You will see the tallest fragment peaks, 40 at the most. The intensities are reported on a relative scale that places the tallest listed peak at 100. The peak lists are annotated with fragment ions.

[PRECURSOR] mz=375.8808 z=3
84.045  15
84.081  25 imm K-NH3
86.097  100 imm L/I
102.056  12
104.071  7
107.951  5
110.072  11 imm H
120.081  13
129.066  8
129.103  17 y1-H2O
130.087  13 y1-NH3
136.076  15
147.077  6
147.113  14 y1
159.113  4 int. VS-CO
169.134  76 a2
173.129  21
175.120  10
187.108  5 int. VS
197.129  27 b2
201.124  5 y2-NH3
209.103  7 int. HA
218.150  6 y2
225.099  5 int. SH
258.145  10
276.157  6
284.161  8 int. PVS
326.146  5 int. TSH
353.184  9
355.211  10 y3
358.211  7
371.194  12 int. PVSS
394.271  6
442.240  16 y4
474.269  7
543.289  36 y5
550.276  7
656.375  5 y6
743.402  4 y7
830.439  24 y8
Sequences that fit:
* VPVSSITSHAK	almost certain, 99%
Modified residues: none
Elemental formula: C49H84N14O16
Theoretical neutral mass: 1124.6190 Da
Matched intensity: 72%
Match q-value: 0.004
Neutral mass: 1124.621 Da
Residues whose order the peaks leave open: V1-P2

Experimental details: Protease used: trypsin. The instrument used was Q Exactive Plus. Fragment peaks have been charge-reduced to 1+ wherever their charge could be determined.